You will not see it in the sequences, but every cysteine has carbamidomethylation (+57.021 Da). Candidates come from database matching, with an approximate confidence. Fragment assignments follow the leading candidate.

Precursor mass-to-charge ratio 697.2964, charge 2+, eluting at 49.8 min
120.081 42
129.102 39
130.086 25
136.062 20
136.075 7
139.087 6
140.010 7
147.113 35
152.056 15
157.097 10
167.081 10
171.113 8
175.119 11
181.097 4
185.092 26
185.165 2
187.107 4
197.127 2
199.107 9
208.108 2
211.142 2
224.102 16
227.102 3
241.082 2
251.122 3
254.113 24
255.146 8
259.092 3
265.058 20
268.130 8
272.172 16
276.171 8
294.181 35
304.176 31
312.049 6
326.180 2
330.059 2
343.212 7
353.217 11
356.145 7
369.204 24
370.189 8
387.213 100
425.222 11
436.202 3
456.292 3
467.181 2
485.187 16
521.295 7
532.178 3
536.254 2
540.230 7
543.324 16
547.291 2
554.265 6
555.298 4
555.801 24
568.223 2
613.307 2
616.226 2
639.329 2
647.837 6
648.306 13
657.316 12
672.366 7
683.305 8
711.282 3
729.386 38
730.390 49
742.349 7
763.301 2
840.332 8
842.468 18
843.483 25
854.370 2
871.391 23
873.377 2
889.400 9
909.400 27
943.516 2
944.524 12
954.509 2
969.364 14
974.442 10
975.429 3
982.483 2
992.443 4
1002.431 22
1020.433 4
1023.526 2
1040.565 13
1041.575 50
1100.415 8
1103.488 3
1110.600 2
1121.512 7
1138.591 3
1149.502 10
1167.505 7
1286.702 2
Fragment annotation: y1 147.113, y2 294.181, y3 425.222, y4 554.265, y5 683.305, y7 909.400, b2 304.176, b3 485.187, b5 711.282, b5 2+ 356.145, b6 840.332, b7 969.364, b8 1100.415, y1-H2O 129.102, y1-NH3 130.086, y2-H2O 276.171, y4-H2O 536.254, y8-H3PO4 992.443, b3-H3PO4 387.213, b3-H2O 467.181, b5-H3PO4 613.307, b6-H3PO4 742.349, b7-H3PO4 871.391, b7-H3PO4 2+ 436.202, b8-H3PO4 1002.431, b9-H3PO4 1149.502, precursor-H3PO4 2+ 648.306, int(PEEEM) 616.226, imm(F) 120.081
Best hit: RFT[Phospho]PEEEMFK
Reliability: firm, 99%
PTMs: phosphorylation on T3
Precursor mass error: -0.2 ppm
Explained intensity: 43%
Bond coverage: 7 of 9
From protein: Ankyrin-2 (Ank2, Q8C8R3)
Location: 2540-2549
Observed mass: 1392.578 Da
Order not fixed by the main ion series: R1-F2, P4-E5

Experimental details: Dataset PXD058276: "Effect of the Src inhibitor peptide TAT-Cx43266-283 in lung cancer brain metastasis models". The sample originates from Mus musculus. Conditions of this sample: extract: phosphopeptides (titanium dioxide enrichment). Protease used: trypsin. Analysis was carried out on Q Exactive.